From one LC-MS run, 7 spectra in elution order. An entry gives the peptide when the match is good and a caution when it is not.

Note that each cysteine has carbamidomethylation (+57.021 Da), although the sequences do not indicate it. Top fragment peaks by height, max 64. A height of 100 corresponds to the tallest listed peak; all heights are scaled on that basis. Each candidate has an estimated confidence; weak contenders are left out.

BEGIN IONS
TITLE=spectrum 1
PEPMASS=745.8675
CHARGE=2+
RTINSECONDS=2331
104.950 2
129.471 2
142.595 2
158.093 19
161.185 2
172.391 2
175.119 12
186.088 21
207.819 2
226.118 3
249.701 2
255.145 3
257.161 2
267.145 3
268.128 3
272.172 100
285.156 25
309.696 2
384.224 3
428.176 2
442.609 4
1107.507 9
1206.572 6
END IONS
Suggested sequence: NAVVAGNTTFEDPR (prob. 0.90)
Calculated mass: 1489.7161 Da | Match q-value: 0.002 | Stretches of unproven order: N1-A2, A5-D12
Matched peaks: a2 at 158.093; y1 at 175.119; b2 at 186.088; y2-NH3 at 255.145; a3 at 257.161; b3-H2O at 267.145; b3-NH3 at 268.128; y2 at 272.172; b3 at 285.156; b4 at 384.224; y10 at 1107.507; y11 at 1206.572

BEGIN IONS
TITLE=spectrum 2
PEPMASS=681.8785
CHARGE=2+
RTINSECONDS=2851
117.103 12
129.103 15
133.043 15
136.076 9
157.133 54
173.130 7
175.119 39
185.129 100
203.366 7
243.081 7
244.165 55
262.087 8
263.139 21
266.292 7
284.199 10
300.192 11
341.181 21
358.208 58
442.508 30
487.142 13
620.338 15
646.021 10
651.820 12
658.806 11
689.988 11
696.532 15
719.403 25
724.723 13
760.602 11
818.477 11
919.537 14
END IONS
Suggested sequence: LAVCTVVYVNPK (prob. 0.99)
Calculated mass: 1361.7377 Da | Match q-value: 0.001 | Stretches of unproven order: L1-A2, Y8-V9, P11-K12
Matched peaks: y1-H2O at 129.103; imm. C(cam) at 133.043; imm. Y at 136.076; a2 at 157.133; b2 at 185.129; y2 at 244.165; int(CT) at 262.087; int(VY) at 263.139; b3 at 284.199; int(TVV) at 300.192; y3-NH3 at 341.181; y3 at 358.208; y5 at 620.338; y6 at 719.403; y7 at 818.477; y8 at 919.537

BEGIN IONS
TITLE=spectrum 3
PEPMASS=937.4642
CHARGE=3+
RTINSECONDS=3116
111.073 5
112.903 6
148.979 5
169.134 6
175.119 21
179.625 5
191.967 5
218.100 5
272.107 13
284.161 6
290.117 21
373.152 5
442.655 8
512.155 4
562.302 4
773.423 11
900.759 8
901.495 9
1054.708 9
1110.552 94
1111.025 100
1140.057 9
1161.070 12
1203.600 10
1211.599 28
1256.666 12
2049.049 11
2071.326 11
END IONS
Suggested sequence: MGTVTTPVAVATNSSDNQLQAAQAASVR with a sodium ion in place of a proton (+21.982 Da) (unlocalised) (prob. 0.40)
Matched peaks: y1 at 175.119; b3-H2O at 272.107; b3 at 290.117; y8 at 773.423; y9 at 901.495; y22++ at 1110.552; y23++ at 1161.070; y24++ at 1211.599; y12 at 1256.666

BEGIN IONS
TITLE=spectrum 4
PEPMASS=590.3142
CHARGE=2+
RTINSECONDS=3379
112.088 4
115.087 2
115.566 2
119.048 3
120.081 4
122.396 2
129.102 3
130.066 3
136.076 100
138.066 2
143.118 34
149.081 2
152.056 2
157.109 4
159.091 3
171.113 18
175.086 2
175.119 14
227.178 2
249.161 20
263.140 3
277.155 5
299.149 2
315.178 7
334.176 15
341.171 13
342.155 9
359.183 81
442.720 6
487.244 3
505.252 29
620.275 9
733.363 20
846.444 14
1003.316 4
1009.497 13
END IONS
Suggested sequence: AVYLLDAGW(+15.99)R (prob. 0.70)
Matched peaks: imm. R-NH3 at 112.088; imm. Y at 136.076; a2 at 143.118; y1-H2O at 157.109; imm. W at 159.091; b2 at 171.113; y1 at 175.119; int(LL) at 227.178; int(YL-CO) at 249.161; int(VY) at 263.140; int(YL) at 277.155; b3 at 334.176; y2-H2O at 359.183; y4-H2O at 487.244; y4 at 505.252; y5 at 620.275; y6 at 733.363; y7 at 846.444; y8 at 1009.497

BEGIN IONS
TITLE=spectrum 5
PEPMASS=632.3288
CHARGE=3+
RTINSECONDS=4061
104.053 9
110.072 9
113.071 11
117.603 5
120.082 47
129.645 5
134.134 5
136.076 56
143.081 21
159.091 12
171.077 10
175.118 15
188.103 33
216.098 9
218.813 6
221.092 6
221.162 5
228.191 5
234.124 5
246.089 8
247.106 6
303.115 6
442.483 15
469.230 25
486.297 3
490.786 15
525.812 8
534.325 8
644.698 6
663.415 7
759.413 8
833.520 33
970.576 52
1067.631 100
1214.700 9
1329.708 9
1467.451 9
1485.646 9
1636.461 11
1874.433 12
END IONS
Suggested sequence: NTYGMNFPHGLYVLIR (prob. 0.90)
Calculated mass: 1893.9560 Da | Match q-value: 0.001 | Stretches of unproven order: N1-T2, Y3-N6, G10-L11, Y12-I15
Matched peaks: imm. M at 104.053; imm. H at 110.072; imm. F at 120.082; imm. Y at 136.076; y1 at 175.118; a2 at 188.103; b2 at 216.098; int(YG) at 221.092; int(MN) at 246.089; y9-NH3++ at 525.812; y9++ at 534.325; y5 at 663.415; y7 at 833.520; y8 at 970.576; y9 at 1067.631; y10 at 1214.700

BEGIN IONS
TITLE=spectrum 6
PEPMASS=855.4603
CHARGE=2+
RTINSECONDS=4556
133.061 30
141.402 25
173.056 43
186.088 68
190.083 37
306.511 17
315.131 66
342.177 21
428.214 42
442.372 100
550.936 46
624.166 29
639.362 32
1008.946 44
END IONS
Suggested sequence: NAEIIVDNPATLVGLGN (prob. 0.90)
Calculated mass: 1708.8996 Da | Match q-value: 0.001 | Stretches of unproven order: N1-A2, I5-L15
Matched peaks: y1 at 133.061; y2-NH3 at 173.056; b2 at 186.088; y2 at 190.083; b3 at 315.131; y4-H2O at 342.177; b4 at 428.214

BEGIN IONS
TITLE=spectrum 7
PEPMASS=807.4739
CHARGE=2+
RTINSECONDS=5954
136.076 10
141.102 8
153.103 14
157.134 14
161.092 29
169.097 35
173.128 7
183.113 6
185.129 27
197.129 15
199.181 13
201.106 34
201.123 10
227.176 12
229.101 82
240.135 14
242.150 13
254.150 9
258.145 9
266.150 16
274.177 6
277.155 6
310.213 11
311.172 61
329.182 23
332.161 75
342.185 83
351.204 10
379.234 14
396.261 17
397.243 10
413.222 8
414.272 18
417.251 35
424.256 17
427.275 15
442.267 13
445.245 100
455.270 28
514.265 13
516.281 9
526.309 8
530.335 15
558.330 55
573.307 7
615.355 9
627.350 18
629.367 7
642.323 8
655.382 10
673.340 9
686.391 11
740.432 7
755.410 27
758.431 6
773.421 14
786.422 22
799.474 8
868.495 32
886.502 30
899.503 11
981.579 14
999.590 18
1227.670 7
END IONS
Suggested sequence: AGLSLPAYLIPMLIAA (prob. 0.99)
Calculated mass: 1612.9262 Da | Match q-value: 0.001 | Stretches of unproven order: A1-L3, P6-Y8, P11-L13
Matched peaks: imm. Y at 136.076; y2 at 161.092; int(GLS-H2O) at 240.135; b3 at 242.150; int(GLS) at 258.145; y3 at 274.177; b4-H2O at 311.172; b4 at 329.182; int(PAY) at 332.161; int(IPM) at 342.185; a5 at 414.272; b5-H2O at 424.256; b5 at 442.267; int(LPAY) at 445.245; int(LIPM) at 455.270; int(PMLIA) at 526.309; int(PAYLI) at 558.330; y6 at 615.355; int(PAYLIP) at 655.382; b8-H2O at 755.410; b8 at 773.421; b9-H2O at 868.495; b9 at 886.502; b10-H2O at 981.579; b10 at 999.590

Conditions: Sample details: material: cell pellet. Proteins were cut into peptides with trypsin. MS/MS acquired on Q Exactive.